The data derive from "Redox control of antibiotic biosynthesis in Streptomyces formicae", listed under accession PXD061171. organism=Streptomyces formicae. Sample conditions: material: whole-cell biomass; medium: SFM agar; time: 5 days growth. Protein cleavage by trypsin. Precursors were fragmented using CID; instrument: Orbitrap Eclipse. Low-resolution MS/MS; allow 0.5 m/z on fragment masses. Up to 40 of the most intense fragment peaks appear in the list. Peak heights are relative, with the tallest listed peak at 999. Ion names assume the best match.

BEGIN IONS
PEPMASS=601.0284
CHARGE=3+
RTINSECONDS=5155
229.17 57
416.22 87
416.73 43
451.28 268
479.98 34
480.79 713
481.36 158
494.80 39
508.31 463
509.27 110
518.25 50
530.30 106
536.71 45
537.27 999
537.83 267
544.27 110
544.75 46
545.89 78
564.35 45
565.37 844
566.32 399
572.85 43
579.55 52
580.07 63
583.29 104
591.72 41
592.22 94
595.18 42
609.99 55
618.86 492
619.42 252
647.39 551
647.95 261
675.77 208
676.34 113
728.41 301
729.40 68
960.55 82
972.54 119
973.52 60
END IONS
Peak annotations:
416.22 b6++
451.28 y1
480.79 b7++
508.31 y2
509.27 y2 iso1
537.27 b8++
565.37 y3
566.32 y3 iso1
595.18 parent-H2O+++
609.99 b9-H2O++
618.86 b9++
647.39 b10++
675.77 b11++
728.41 y4
729.40 y4 iso1
960.55 b7
Top candidate: (tmtpro)-VLATAAELYGGK(tmtpro)
Match confidence: highly likely, 90%
Mods: a TMTpro tag on the N-terminus and a TMTpro tag on K12 | Calculated monoisotopic mass: 1800.0642 Da | Precursor mass error: -0.5 ppm | Intensity explained: 71% | Bonds covered: 6 of 11 | Order taken from the database: V1-A6